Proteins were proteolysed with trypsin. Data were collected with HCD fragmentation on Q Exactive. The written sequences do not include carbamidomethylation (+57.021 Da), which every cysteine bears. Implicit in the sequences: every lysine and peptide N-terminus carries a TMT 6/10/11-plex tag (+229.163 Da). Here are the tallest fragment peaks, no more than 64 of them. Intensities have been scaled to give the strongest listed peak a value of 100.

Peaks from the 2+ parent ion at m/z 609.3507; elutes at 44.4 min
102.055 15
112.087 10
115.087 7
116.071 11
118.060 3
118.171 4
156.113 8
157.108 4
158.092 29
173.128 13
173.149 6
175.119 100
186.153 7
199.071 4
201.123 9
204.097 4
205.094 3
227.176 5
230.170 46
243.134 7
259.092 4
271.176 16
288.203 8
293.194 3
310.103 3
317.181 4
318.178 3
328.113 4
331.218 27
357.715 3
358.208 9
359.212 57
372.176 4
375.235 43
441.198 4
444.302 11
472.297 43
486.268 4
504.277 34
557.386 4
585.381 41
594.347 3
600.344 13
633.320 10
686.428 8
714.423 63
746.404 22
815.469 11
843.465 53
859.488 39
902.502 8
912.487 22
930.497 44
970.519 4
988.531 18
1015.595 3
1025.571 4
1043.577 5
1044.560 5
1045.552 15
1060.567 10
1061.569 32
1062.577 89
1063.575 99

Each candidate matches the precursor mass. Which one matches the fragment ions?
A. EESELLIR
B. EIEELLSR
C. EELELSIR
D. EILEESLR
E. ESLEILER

D; EILEESLR. In terms of matched b and y ions, the counts are 6 for A, 8 for B, 8 for C, 14 for D and 4 for E.

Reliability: confident, 99%
Marked peaks: 102.055 imm E; 112.087 imm R-NH3; 157.108 y1-H2O; 158.092 y1-NH3; 173.128 SL-CO internal; 175.119 y1; 201.123 SL internal; 227.176 IL internal; 230.170 tag ion; 243.134 LE internal; 259.092 EE internal; 271.176 y2-NH3; 288.203 y2; 331.218 a1; 358.208 y3-NH3; 359.212 b1; 372.176 LEE internal; 375.235 y3; 444.302 a2; 472.297 b2; 486.268 y4-H2O; 504.277 y4; 557.386 a3; 585.381 b3; 600.344 precursor-H2O 2+; 633.320 y5; 686.428 a4; 714.423 b4; 746.404 y6; 815.469 a5; 843.465 b5; 859.488 y7; 902.502 a6; 912.487 b6-H2O; 930.497 b6; 1025.571 b7-H2O; 1043.577 b7